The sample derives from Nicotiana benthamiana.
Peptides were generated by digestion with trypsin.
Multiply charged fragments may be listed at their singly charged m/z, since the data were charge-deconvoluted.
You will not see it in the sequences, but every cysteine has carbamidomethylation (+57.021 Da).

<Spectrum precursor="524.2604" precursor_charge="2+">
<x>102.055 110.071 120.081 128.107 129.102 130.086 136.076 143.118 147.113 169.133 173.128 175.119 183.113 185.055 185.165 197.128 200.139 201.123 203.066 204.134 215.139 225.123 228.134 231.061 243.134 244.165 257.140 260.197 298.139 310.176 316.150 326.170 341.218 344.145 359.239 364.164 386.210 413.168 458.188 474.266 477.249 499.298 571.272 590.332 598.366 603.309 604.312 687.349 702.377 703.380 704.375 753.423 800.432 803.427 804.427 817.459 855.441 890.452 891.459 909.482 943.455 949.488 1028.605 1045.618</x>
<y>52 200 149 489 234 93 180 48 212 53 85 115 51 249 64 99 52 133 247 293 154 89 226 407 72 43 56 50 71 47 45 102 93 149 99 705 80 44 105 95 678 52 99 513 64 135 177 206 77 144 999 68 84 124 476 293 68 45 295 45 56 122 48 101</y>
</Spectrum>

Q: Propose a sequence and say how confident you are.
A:
#1 DDLNLLCGK 0.99

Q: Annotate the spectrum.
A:
  129.102 y1-H2O
  130.086 y1-NH3
  147.113 y1
  200.139 internal-LN-CO
  203.066 a2
  204.134 y2
  228.134 internal-LN
  231.061 b2
  316.150 a3
  341.218 internal-LNL
  344.145 b3
  364.164 y3
  458.188 b4
  477.249 y4
  571.272 b5
  590.332 y5
  687.349 y6-NH3
  704.375 y6
  800.432 y7-NH3
  817.459 y7